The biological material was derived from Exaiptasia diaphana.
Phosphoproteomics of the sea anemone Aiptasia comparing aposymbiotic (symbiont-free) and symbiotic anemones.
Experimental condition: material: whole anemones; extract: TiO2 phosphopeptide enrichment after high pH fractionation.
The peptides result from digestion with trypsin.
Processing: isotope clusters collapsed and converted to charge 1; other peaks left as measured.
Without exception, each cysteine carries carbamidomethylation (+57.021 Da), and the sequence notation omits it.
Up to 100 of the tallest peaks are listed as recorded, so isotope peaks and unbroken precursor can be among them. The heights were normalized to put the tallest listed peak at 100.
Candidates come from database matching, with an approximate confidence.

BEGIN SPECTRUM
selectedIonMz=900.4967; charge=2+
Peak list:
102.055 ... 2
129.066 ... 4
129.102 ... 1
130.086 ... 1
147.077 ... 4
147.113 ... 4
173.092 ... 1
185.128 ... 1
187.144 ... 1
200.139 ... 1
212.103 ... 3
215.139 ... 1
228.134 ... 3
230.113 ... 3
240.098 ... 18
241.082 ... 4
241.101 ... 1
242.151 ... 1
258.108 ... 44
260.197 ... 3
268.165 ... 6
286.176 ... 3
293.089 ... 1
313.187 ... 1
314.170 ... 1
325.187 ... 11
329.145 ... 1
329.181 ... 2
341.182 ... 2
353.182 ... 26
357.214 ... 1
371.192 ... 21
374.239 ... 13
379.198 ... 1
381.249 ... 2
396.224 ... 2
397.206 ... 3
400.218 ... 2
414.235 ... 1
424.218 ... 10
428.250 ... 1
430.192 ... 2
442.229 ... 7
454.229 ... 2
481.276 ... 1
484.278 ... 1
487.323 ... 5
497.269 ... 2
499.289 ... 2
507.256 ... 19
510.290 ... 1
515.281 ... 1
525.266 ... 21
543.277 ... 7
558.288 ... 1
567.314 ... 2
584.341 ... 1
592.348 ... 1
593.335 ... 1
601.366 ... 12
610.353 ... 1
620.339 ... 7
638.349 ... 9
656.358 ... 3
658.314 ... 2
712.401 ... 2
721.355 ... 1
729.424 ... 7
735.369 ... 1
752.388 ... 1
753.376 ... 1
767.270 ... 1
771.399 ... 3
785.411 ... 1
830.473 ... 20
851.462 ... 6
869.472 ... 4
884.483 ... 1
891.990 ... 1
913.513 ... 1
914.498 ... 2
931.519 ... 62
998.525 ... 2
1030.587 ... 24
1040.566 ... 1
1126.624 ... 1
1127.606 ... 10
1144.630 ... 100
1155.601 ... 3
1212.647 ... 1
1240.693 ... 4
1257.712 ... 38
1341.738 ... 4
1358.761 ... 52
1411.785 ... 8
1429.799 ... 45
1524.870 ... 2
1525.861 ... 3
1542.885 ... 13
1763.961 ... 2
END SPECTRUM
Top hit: EQIATINVTTQNINLK (very high, 99%)
Modifications: none; Calculated mass: 1798.9789 Da; Precursor error: -0.0 ppm; Bond coverage: 14 of 15; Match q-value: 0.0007; From protein: Uncharacterized protein (A0A913WWE5); Protein's organism: Exaiptasia diaphana; Order not fixed by the main ion series: E1-Q2
Fragment annotation: a1 at 102.055, y1-H2O at 129.102, y1-NH3 at 130.086, y1 at 147.113, internal-AT at 173.092, internal-IA at 185.128, internal-TI-CO at 187.144, internal-IN-CO at 200.139, internal-TI at 215.139, internal-IN at 228.134, a2 at 230.113, b2-H2O at 240.098, b2-NH3 at 241.082, b2-H2O iso1 at 241.101, internal-QI at 242.151, b2 at 258.108, y2 at 260.197, internal-IAT-H2O at 268.165, internal-IAT at 286.176, internal-QIA at 313.187, internal-TIN at 329.181, b3-H2O at 353.182, y3-NH3 at 357.214, b3 at 371.192, y3 at 374.239, internal-ATIN at 400.218, a4 at 414.235, b4-H2O at 424.218, internal-TINV at 428.250, b4 at 442.229, y4 at 487.323, a5 at 515.281, b5-H2O at 525.266, b5 at 543.277, y5-NH3 at 584.341, y5 at 601.366, b6-H2O at 638.349, b6 at 656.358, y6-NH3 at 712.401, y6 at 729.424, b7-H2O at 752.388, b7-NH3 at 753.376, y7 at 830.473, b8-H2O at 851.462, b8 at 869.472, p-NH3^2 at 891.990, y8-H2O at 913.513, y8-NH3 at 914.498, y8 at 931.519, y9 at 1030.587, y10-H2O at 1126.624, y10-NH3 at 1127.606, y10 at 1144.630, y11-NH3 at 1240.693, y11 at 1257.712, y12-NH3 at 1341.738, y12 at 1358.761, y13-H2O at 1411.785, y13 at 1429.799, y14-H2O at 1524.870, y14-NH3 at 1525.861, y14 at 1542.885